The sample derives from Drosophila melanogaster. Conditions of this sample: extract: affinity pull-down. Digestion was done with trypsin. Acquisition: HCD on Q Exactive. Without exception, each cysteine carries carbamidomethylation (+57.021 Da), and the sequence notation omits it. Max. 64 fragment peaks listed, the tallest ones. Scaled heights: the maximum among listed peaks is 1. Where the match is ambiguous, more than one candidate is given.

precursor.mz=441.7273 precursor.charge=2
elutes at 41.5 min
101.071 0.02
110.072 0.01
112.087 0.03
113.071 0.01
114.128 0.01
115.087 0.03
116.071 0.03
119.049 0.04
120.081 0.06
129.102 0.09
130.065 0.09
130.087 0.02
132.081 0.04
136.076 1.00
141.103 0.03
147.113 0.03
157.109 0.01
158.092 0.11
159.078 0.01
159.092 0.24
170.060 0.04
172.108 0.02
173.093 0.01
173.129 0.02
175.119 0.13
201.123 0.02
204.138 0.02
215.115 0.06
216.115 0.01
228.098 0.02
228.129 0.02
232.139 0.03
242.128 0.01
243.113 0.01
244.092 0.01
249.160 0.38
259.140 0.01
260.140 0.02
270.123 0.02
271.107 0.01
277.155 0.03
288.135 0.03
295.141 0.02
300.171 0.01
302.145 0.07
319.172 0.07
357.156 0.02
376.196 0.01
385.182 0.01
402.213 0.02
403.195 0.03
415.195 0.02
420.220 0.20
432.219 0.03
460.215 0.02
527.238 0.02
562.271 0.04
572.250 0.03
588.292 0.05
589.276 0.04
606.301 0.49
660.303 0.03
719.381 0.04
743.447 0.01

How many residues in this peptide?
Residue count: 7.

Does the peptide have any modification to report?
No.

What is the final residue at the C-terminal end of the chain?
Arginine (R)

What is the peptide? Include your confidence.
YIWTSGR
Conf.: very high, 99%

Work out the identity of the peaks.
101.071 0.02 none
110.072 0.01 none
112.087 0.03 Imm-R-NH3
113.071 0.01 none
114.128 0.01 none
115.087 0.03 none
116.071 0.03 none
119.049 0.04 none
120.081 0.06 none
129.102 0.09 none
130.065 0.09 none
130.087 0.02 none
132.081 0.04 none
136.076 1.00 Imm-Y
141.103 0.03 none
147.113 0.03 none
157.109 0.01 y1-H2O
158.092 0.11 y1-NH3
159.078 0.01 none
159.092 0.24 Imm-W
170.060 0.04 none
172.108 0.02 none
173.093 0.01 none
173.129 0.02 none
175.119 0.13 y1
201.123 0.02 none
204.138 0.02 none
215.115 0.06 y2-NH3
216.115 0.01 none
228.098 0.02 none
228.129 0.02 none
232.139 0.03 y2
242.128 0.01 none
243.113 0.01 none
244.092 0.01 none
249.160 0.38 a2
259.140 0.01 b2-H2O
260.140 0.02 WT-CO internal
270.123 0.02 WT-H2O internal
271.107 0.01 none
277.155 0.03 b2
288.135 0.03 WT internal
295.141 0.02 y5-NH3(2+)
300.171 0.01 IW internal
302.145 0.07 y3-NH3
319.172 0.07 y3
357.156 0.02 none
376.196 0.01 none
385.182 0.01 none
402.213 0.02 y4-H2O
403.195 0.03 y4-NH3
415.195 0.02 none
420.220 0.20 y4
432.219 0.03 none
460.215 0.02 none
527.238 0.02 none
562.271 0.04 none
572.250 0.03 none
588.292 0.05 y5-H2O
589.276 0.04 y5-NH3
606.301 0.49 y5
660.303 0.03 none
719.381 0.04 y6
743.447 0.01 none

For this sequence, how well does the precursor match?
Expected m/z 441.7271; deviation +0.6 ppm.

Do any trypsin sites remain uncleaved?
No site was missed.